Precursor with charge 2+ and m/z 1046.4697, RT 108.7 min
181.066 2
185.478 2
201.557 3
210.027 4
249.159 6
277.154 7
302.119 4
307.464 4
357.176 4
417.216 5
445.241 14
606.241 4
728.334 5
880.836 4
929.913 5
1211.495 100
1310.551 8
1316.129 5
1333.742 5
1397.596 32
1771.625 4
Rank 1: YLMTSVSVPMC(cam)NYENQR
Confidence: strong
Molecular formula: C88H138N24O29S3 | Precursor mass error: +1.2 ppm | From protein: acylaminoacyl-peptidase (dpf-5, Q9TYX1) | Protein positions: 83-99 | Organism: Caenorhabditis elegans | Precursor neutral mass: 2090.925 Da | Order not fixed by the main ion series: Y1-L2, M3-V6, P9-E14, N15-R17
Labelled peaks: 417.216: y3, 1211.495: y9, 606.241: y9 2+, 1310.551: y10, 1397.596: y11, 277.154: b2, 249.159: a2

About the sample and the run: Material from Caenorhabditis elegans was analysed. The study asks whether mild iron depletion, through frataxin silencing or the iron chelator bipyridine, protects C. elegans against hypoxia-, age- and proteotoxicity-induced neuromuscular decline, possibly by counteracting ferroptosis. Proteomics of worm lysates was used to examine the mechanism. Sample details: material: whole worms; extract: tryptic digest of worm lysate. Digested with trypsin. Spectrometer: Q Exactive.